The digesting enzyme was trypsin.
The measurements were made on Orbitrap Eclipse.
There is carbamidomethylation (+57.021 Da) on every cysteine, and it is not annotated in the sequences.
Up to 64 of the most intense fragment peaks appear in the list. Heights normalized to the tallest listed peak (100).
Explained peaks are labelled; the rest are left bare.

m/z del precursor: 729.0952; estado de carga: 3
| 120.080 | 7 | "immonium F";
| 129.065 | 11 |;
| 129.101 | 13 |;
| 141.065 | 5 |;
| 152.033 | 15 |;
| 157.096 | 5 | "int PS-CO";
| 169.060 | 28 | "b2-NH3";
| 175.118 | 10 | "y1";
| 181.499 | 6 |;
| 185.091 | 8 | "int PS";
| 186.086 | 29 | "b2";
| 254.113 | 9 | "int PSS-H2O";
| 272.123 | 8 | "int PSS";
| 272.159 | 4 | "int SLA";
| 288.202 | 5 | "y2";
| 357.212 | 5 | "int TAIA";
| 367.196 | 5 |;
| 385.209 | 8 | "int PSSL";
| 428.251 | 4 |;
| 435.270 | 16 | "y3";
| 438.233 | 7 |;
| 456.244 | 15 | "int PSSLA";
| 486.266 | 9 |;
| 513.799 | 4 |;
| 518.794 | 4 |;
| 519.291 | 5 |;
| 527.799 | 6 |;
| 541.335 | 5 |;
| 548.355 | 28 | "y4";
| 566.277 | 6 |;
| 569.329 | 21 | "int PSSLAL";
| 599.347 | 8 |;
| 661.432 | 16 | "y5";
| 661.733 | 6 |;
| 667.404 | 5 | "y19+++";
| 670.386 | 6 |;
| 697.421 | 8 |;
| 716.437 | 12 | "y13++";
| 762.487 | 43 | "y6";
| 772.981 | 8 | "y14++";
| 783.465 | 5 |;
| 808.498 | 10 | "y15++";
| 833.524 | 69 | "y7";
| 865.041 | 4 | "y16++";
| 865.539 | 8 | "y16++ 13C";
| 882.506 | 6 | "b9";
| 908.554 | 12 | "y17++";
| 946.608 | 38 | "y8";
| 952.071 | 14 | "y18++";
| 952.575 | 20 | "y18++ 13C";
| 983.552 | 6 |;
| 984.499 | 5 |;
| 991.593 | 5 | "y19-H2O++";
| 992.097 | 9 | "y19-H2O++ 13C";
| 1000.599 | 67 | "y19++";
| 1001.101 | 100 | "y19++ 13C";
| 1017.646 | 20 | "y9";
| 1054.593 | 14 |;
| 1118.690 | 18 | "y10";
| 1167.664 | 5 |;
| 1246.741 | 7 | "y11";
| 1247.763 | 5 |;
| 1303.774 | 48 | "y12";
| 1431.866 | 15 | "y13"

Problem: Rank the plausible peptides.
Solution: GQPSSLALKGQTAIATILFLR, probability 99%